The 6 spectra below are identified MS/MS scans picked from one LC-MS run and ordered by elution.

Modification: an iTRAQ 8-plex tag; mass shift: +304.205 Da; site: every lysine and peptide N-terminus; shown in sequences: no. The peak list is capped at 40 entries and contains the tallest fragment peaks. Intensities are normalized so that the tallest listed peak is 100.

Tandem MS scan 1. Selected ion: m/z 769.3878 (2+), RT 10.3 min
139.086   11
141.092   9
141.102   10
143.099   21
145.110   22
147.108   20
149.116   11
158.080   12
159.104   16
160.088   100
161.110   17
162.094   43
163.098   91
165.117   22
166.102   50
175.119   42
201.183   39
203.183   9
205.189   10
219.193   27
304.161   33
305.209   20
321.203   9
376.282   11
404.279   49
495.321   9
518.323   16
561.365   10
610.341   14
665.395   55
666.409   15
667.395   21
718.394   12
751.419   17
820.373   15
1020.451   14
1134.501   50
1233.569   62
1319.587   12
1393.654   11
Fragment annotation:
m/z 175.119: y1
m/z 304.161: y2
m/z 820.373: y7
m/z 1020.451: y9
m/z 1134.501: y10
m/z 404.279: b1
m/z 518.323: b2
m/z 718.394: b4
m/z 376.282: a1
m/z 561.365: a3
m/z 305.209: cleaved tag
Best candidate: VNAETQSAEER, confident, 99%

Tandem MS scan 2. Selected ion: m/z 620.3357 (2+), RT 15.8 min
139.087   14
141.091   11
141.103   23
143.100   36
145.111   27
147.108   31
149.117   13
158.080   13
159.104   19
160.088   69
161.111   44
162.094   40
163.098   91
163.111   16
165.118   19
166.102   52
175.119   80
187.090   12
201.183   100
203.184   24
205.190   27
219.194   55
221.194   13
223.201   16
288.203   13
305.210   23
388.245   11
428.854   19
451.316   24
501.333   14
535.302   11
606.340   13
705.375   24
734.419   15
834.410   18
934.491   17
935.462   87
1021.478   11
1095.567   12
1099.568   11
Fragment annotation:
m/z 175.119: y1
m/z 705.375: y7
m/z 834.410: y8
m/z 535.302: b2
m/z 606.340: b3
m/z 305.210: cleaved tag
Best candidate: TEAMASAVR, fairly confident, 90%

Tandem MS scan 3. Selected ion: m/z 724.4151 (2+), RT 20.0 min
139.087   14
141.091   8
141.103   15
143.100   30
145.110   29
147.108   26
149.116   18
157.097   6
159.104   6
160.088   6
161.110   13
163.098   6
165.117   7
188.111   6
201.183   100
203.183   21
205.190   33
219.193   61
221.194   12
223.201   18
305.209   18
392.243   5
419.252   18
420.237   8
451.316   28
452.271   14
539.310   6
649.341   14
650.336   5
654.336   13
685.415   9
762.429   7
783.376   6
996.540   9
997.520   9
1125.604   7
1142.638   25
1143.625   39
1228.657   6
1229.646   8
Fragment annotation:
m/z 451.316: y1
m/z 996.540: y6
m/z 452.271: b1
m/z 539.310: b2
m/z 654.336: b3
m/z 783.376: b4
m/z 997.520: b6
m/z 305.209: cleaved tag
Best candidate: FSDETLK, fairly confident, 90%

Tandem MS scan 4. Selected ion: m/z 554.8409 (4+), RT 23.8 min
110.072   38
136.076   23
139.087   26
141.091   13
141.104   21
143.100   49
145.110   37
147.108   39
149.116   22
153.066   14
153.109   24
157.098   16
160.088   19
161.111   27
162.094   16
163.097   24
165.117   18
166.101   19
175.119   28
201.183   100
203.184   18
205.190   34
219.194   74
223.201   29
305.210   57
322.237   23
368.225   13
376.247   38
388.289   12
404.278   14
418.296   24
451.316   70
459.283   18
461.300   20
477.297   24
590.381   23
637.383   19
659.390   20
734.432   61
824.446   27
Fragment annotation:
m/z 451.316: y1
m/z 637.383: y3
m/z 734.432: y4
m/z 376.247: b1
m/z 477.297: b2
m/z 590.381: b3
m/z 824.446: b5
m/z 459.283: b2-18
m/z 305.210: cleaved tag
Best candidate: ATLSM[Oxidation]LLKPGEK, confident, 99%

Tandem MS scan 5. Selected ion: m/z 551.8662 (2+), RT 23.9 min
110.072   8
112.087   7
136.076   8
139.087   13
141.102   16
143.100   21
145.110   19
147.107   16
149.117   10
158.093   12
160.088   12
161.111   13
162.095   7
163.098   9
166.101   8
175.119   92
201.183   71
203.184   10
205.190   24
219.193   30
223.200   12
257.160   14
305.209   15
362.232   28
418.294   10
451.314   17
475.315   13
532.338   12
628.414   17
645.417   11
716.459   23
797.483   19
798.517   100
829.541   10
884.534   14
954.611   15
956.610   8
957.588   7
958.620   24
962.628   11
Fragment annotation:
m/z 175.119: y1
m/z 628.414: y6
m/z 362.232: b1
m/z 475.315: b2
m/z 532.338: b3
m/z 645.417: b4
m/z 716.459: b5
m/z 829.541: b6
m/z 158.093: y1-17
m/z 257.160: y2-17
m/z 112.087: imm. R-17
m/z 305.209: cleaved tag
Best candidate: GIGLAIVR, confident, 99%

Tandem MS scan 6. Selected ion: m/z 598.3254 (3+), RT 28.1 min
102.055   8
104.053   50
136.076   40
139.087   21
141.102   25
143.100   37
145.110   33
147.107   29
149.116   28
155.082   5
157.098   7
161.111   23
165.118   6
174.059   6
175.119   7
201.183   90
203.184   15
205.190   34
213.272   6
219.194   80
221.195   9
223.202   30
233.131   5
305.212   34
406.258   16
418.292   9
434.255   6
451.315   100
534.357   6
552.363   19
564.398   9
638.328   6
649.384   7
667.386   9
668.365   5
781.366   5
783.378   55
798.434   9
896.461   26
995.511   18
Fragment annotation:
m/z 451.315: y1
m/z 552.363: y2
m/z 667.386: y3
m/z 798.434: y4
m/z 406.258: b1
m/z 783.378: b4
m/z 896.461: b5
m/z 534.357: y2-18
m/z 649.384: y3-18
m/z 104.053: imm. M
m/z 305.212: cleaved tag
Best candidate: TFDDIVMDTK, confident, 99%

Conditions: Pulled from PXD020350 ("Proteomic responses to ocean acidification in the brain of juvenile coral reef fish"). Species of origin: Acanthochromis polyacanthus. Recorded for this sample: material: whole brain; time: juvenile, 5 weeks old; extract: protein, tryptic peptides, SCX fractionated; mixed channels: control and elevated CO2 (short-term, long-term, inter-generational) for sensitive and tolerant parental phenotypes. The proteins were cleaved with trypsin. Mass spectrometer: Q Exactive HF.